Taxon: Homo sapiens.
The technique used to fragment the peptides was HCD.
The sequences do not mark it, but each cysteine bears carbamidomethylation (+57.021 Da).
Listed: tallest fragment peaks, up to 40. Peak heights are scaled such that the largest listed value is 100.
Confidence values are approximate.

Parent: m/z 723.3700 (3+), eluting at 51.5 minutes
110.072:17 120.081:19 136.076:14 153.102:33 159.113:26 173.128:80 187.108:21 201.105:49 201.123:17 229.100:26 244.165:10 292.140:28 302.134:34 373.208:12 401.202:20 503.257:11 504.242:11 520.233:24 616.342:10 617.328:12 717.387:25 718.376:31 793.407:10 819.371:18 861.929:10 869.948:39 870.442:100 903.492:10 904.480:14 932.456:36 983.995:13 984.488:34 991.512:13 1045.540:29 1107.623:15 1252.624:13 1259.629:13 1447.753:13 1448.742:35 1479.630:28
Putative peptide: SIPMPGHPVNFSSVTLEQ(deam)AR, probability 80%; or SIPMPGHPVN(deam)FSSVTLEQAR, probability 5%
Positional isomers that this scan does not fully resolve.
From protein: Ubiquitin-like modifier-activating enzyme ATG7 (ATG7, O95352) | Position in protein: 436-455
Explained peaks for the leading candidate: 110.072 immonium H | 120.081 immonium F | 159.113 int. SV-CO | 173.128 a2 | 187.108 int. SV | 201.105 int. PM-CO | 201.123 b2 | 229.100 int. PM | 292.140 int. PGH | 504.242 y4 | 520.233 int. PMPGH | 617.328 y5 | 718.376 y6 | 793.407 y14++ | 861.929 y16-NH3++ | 870.442 y16++ | 904.480 y8 | 984.488 y18++ | 991.512 y9 | 1252.624 y11 | 1448.742 y13